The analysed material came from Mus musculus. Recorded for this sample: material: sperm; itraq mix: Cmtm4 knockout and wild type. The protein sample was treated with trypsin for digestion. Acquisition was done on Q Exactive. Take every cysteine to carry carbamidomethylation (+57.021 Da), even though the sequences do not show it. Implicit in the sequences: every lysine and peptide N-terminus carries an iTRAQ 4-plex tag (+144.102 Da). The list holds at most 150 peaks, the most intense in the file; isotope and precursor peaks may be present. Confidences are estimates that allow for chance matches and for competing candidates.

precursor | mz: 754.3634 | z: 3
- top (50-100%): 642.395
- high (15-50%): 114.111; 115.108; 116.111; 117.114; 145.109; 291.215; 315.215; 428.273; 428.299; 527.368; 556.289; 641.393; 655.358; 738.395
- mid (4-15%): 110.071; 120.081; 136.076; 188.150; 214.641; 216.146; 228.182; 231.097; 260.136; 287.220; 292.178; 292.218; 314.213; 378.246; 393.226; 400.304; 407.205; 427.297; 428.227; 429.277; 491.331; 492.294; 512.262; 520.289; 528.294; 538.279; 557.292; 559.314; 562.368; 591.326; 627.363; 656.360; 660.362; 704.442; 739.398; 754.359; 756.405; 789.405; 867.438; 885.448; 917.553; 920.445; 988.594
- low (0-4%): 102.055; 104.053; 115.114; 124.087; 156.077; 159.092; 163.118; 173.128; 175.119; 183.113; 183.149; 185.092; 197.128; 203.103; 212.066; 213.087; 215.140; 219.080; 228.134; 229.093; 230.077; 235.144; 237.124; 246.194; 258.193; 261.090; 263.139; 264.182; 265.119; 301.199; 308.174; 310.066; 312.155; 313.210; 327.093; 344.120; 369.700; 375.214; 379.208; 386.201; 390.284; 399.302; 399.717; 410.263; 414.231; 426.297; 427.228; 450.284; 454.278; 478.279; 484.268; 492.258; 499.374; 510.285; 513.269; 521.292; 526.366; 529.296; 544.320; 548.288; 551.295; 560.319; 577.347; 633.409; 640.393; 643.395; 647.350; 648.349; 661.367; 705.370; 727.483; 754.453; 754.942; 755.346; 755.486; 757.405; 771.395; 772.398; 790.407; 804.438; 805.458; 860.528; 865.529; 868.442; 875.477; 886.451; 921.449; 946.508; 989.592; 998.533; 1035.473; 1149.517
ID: FTYVTELNNDMETMHK
Probability correct: 0.99
Mods: only the fixed ones | Elemental formula: C93[13C]6H153N23[15N]2O31S2 | Calculated monoisotopic mass: 2260.0748 Da | Precursor mass error: -2.8 ppm | Backbone bonds with an ion: 15 of 15 | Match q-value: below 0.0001 | Species: Mus musculus
Peak annotations: immonium E at 102.055; immonium M at 104.053; immonium H at 110.071; reporter ion at 114.111; reporter ion at 115.108; reporter ion at 115.114; reporter ion at 116.111; reporter ion at 117.114; immonium F at 120.081; immonium Y at 136.076; tag ion at 145.109; y2(2+) at 214.641; y2(2+) 13C at 215.140; a1 at 264.182; y1 at 291.215; b1 at 292.178; y1 13C at 292.218; NND internal at 344.120; b2-18 at 375.214; y5-18(2+) at 386.201; b2 at 393.226; y2-18 at 410.263; y2 at 428.273; y2 13C at 429.277; a3 at 528.294; a3 13C at 529.296; b3-18 at 538.279; b3 at 556.289; b3 13C at 557.292; y3 at 559.314; y3 13C at 560.319; a4 at 627.363; b4 at 655.358; b4 13C at 656.360; y4 at 660.362; y4 13C at 661.367; b5-18 at 738.395; b5-18 13C at 739.398; b5 at 756.405; b5 13C at 757.405; y5-18 at 771.395; y5-18 13C at 772.398; y5 at 789.405; y5 13C at 790.407; b6-18 at 867.438; b6-18 13C at 868.442; b6 at 885.448; b6 13C at 886.451; y6 at 920.445; y6 13C at 921.449; b7 at 998.533; y7 at 1035.473; y8 at 1149.517